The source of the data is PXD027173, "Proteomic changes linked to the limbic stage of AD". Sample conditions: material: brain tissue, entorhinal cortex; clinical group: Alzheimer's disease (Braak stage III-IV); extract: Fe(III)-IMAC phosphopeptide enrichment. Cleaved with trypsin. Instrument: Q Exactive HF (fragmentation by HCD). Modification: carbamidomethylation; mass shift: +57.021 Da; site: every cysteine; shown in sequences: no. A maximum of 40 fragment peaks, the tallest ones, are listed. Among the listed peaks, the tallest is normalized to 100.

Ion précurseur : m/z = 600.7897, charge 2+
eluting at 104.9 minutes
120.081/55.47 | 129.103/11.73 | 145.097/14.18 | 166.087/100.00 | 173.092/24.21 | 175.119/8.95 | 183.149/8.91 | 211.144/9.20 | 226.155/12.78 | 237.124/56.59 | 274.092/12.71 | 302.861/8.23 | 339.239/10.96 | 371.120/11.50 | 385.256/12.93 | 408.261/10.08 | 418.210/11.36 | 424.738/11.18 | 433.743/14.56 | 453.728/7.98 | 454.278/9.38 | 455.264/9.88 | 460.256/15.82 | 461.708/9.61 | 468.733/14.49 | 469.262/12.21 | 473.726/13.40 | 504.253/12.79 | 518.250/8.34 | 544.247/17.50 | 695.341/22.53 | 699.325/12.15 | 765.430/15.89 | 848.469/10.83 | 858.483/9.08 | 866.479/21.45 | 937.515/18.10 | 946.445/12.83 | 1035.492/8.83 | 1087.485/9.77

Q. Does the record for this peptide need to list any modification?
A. Yes, the peptide bears phosphorylation on S4.

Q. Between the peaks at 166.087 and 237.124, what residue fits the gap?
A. The spacing of 71.037 matches alanine (A), whose residue mass is 71.037.

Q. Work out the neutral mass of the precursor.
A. 1199.565 Da, calculated as (m/z − 1.00728) × 2.

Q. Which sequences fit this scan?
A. LPKS[Phospho]PPYTAF
Reliability: 99%

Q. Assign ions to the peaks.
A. y1 = 166.087, y2 = 237.124, y6 = 695.341, y9 = 1087.485, y9^2+ = 544.247, b2 = 211.144, b3 = 339.239, b9 = 1035.492, b9^2+ = 518.250, b4-H3PO4 = 408.261, b7-H3PO4 = 765.430, b8-H3PO4 = 866.479, b8-H2O = 946.445, b8-H3PO4^2+ = 433.743, b8-H2O^2+ = 473.726, b9-H3PO4 = 937.515, b9-H3PO4^2+ = 469.262, a2 = 183.149, internal TA-CO = 145.097, internal TA = 173.092, internal PK = 226.155, imm. F = 120.081